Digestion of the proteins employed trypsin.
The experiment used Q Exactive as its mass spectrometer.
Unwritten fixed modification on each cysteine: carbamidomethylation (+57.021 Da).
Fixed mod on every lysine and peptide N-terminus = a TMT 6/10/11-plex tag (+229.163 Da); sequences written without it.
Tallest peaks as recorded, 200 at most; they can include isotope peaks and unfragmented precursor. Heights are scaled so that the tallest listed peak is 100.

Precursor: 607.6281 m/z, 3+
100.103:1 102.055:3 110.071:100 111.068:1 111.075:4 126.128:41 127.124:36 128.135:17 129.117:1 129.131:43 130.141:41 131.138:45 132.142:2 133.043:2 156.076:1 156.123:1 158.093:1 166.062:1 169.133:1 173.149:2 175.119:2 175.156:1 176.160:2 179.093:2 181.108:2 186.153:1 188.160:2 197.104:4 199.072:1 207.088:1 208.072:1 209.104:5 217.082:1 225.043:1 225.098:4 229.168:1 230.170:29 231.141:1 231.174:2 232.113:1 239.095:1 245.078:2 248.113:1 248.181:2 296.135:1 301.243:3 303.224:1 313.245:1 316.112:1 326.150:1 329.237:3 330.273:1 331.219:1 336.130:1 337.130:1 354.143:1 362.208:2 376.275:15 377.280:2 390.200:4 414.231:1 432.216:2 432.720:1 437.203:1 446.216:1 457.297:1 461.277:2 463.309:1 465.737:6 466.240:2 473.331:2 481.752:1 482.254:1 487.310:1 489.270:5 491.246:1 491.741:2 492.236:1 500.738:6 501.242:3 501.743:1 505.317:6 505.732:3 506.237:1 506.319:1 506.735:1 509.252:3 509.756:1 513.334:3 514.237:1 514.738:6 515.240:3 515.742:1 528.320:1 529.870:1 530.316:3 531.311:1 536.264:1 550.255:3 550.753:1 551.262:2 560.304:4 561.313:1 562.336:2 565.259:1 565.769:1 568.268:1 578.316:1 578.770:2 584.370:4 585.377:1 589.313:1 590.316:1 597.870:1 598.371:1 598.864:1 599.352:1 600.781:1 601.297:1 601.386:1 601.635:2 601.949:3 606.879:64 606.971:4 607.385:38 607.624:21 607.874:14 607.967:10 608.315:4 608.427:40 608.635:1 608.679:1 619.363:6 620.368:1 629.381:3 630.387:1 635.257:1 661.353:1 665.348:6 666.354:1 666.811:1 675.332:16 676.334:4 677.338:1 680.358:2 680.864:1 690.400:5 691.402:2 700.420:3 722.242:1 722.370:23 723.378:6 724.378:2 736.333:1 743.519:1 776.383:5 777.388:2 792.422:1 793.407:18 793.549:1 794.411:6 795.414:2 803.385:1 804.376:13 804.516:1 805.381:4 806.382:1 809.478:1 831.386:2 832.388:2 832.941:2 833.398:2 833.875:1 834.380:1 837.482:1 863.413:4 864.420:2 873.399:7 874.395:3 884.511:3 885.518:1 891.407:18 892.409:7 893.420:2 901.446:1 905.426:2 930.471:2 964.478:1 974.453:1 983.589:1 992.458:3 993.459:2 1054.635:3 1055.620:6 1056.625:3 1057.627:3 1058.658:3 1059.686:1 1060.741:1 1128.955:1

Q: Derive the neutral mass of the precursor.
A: Multiplying (m/z − 1.00728) by 3 gives a neutral mass of 1819.862 Da.

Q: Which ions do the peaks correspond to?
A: 376.275 [y1], 505.317 [y2], 665.348 [y3], 722.370 [y4], 793.407 [y5], 930.471 [y6], 465.737 [y6 2+], 509.252 [y7 2+], 666.811 [y10 2+], 390.200 [b1], 489.270 [b2], 560.304 [b3], 675.332 [b4], 804.376 [b5], 891.407 [b6], 514.738 [b7 2+], 550.255 [b8 2+], 578.770 [b9 2+], 487.310 [y2-H2O], 776.383 [y5-NH3], 500.738 [y7-NH3 2+], 565.259 [y8-NH3 2+], 873.399 [b6-H2O], 505.732 [b7-H2O 2+], 362.208 [a1], 461.277 [a2], 863.413 [a6], 601.949 [prec-NH3 3+], 607.624 [prec 3+], 181.108 [int. HA-CO], 197.104 [int. SH-CO], 199.072 [int. ES-H2O], 207.088 [int. SH-H2O], 209.104 [int. HA], 217.082 [int. ES], 225.098 [int. SH], 245.078 [int. DE], 296.135 [int. SHA], 316.112 [int. ADE], 336.130 [int. ESH-H2O], 354.143 [int. ESH], 102.055 [Imm-E], 110.071 [Imm-H], 133.043 [Imm-C(cam)], 230.170 [whole tag], 126.128 [reporter ion], 127.124 [reporter ion], 128.135 [reporter ion], 129.131 [reporter ion], 130.141 [reporter ion], 131.138 [reporter ion], 111.075 [Imm-H iso1], 132.142 [reporter ion iso1], 231.174 [whole tag iso1], 377.280 [y1 iso1], 466.240 [y6 2+ iso1], 501.242 [y7-NH3 2+ iso1], 501.743 [y7-NH3 2+ iso2], 506.237 [b7-H2O 2+ iso1], 506.319 [y2 iso1], 506.735 [b7-H2O 2+ iso2], 509.756 [y7 2+ iso1], 515.240 [b7 2+ iso1], 515.742 [b7 2+ iso2], 550.753 [b8 2+ iso1], 666.354 [y3 iso1], 676.334 [b4 iso1], 677.338 [b4 iso2], 723.378 [y4 iso1], 724.378 [y4 iso2], 777.388 [y5-NH3 iso1], 794.411 [y5 iso1], 795.414 [y5 iso2], 805.381 [b5 iso1], 806.382 [b5 iso2], 864.420 [a6 iso1], 874.395 [b6-H2O iso1], 892.409 [b6 iso1], 893.420 [b6 iso2]

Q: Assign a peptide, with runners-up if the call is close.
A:
1. CVADESHAGCEK, 99%

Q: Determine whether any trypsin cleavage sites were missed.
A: Count: 0.